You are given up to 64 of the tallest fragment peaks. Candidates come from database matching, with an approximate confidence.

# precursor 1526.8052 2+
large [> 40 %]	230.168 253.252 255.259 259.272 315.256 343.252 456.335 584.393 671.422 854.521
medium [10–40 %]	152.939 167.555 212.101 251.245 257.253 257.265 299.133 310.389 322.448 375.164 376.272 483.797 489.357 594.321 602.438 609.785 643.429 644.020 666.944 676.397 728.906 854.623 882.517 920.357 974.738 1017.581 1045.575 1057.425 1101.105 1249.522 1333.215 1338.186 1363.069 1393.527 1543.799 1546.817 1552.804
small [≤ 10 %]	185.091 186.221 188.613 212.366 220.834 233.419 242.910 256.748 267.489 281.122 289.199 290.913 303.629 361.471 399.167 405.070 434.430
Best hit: (tmt)-LIQSPNYPSNYPTGLEC(cam)TWLIK(tmt)
Estimated probability: 0.90
Calculated monoisotopic mass: 3051.6145 Da
Mass error: -6.1 ppm
Backbone bonds with an ion: 9 of 21
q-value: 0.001
Measured neutral mass: 3051.596 Da
Residues the ladder does not order: P5-N6, P8-W19
Fragment assignments: [(230.168, "intact tag"), (281.122, "int(SPN-H2O)"), (299.133, "int(SPN)"), (315.256, "a1"), (343.252, "b1"), (375.164, "int(PNY)"), (376.272, "y1"), (456.335, "b2"), (489.357, "y2"), (584.393, "b3"), (602.438, "y3"), (643.429, "a4"), (671.422, "b4"), (854.521, "a6"), (882.517, "b6"), (1017.581, "a7"), (1045.575, "b7")]

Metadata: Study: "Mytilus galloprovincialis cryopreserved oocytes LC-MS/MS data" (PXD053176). The biological material was derived from Mytilus galloprovincialis. Digestion enzyme: trypsin. Acquired on LTQ Orbitrap Elite.